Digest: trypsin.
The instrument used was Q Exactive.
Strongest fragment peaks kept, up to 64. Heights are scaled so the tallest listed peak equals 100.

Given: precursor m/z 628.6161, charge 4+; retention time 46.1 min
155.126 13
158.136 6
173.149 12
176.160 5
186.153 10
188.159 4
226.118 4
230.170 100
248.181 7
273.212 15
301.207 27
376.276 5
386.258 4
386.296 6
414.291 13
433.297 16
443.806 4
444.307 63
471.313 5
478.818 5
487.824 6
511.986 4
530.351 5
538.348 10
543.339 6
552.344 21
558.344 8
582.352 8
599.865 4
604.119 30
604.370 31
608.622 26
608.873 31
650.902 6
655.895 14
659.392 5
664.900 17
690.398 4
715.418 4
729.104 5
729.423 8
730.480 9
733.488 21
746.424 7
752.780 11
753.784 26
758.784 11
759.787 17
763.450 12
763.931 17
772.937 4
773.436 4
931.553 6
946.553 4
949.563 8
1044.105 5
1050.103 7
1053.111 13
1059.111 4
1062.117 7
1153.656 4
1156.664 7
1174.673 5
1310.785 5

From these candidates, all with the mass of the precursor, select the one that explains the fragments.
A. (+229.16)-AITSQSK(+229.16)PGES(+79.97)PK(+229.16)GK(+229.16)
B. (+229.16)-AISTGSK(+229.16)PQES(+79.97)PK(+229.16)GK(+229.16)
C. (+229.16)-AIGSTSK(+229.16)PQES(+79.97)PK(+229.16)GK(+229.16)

Option C: (+229.16)-AIGSTSK(+229.16)PQES(+79.97)PK(+229.16)GK(+229.16). How many b and y ions match? 7 for A, 10 for B and 12 for C.

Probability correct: 0.99
Fragment annotation:
y1 376.276
y2 433.297
y4++ 444.307
b1 301.207
b2 414.291
b3 471.313
b4 558.344
b5 659.392
b6 746.424
b7++ 552.344
b9++ 664.900
b10++ 729.423
y5-H3PO4++ 478.818
b7-H2O++ 543.339
b9-H2O 1310.785
b9-H2O++ 655.895
b11-H3PO4++ 763.931
a1 273.212
a2 386.296
a4 530.351
p-H3PO4++++ 604.119
intact tag 230.170
p-H3PO4++++ M+1 604.370